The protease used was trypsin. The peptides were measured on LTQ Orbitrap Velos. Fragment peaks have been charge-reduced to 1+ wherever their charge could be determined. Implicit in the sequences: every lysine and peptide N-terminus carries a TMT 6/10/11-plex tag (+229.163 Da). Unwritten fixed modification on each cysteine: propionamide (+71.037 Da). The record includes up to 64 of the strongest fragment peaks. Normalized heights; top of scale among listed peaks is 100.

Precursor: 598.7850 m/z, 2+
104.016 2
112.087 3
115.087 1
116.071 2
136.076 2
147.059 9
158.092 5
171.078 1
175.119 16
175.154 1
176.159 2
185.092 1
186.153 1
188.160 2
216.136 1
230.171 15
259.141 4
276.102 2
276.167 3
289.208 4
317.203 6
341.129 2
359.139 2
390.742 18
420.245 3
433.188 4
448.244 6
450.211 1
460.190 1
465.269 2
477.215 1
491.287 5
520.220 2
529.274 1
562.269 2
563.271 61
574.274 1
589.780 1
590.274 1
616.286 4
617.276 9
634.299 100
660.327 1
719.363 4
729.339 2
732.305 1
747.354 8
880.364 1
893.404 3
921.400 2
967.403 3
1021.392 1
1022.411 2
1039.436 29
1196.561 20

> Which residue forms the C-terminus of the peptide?
The residue is arginine (R).

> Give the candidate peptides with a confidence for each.
SMDPSCTR
Confidence: firm
Next best: -

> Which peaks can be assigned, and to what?
- 112.087: immonium R-NH3
- 158.092: y1-NH3
- 175.119: y1
- 185.092: internal-PS
- 230.171: whole tag
- 259.141: y2-NH3
- 276.102: internal-CT
- 276.167: y2
- 289.208: a1
- 317.203: b1
- 341.129: internal-PSC-H2O
- 359.139: internal-PSC
- 420.245: a2
- 433.188: y3-NH3
- 448.244: b2
- 450.211: y3
- 460.190: internal-PSCT
- 520.220: y4-NH3
- 563.271: b3
- 589.780: prec-H2O^2+
- 590.274: prec-NH3^2+
- 616.286: y5-H2O
- 617.276: y5-NH3
- 634.299: y5
- 660.327: b4
- 719.363: a5
- 729.339: b5-H2O
- 732.305: y6-NH3
- 747.354: b5
- 880.364: y7
- 893.404: a6
- 921.400: b6
- 1196.561: prec